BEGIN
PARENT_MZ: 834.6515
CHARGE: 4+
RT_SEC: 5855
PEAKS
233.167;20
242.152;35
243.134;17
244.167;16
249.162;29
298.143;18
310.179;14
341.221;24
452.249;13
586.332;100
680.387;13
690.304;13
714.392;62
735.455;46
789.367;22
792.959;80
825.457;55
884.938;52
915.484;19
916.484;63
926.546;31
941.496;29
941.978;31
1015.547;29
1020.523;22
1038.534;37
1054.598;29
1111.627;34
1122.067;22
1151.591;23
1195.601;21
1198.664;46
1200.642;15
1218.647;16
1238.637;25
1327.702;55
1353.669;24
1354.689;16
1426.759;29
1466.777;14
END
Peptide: SAPAEFMNVSGESFISSQLDSLSDDFTGLRK
Probability correct: 60%
Precursor neutral mass: 3334.577 Da
Matched peaks: 884.94 y16²⁺; 941.50 y17²⁺; 1020.52 y9-H2O; 1038.53 y9; 1151.59 y10; 1238.64 y11; 1353.67 y12; 1466.78 y13

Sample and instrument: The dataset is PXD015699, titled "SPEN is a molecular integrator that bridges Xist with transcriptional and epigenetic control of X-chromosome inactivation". The sample was prepared from Mus musculus. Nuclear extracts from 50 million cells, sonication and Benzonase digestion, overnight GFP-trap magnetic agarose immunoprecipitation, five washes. Experimental condition: material: nuclear extract; extract: GFP-trap immunoprecipitate. enzyme=trypsin. Instrument: Q Exactive HF-X (fragmentation by HCD).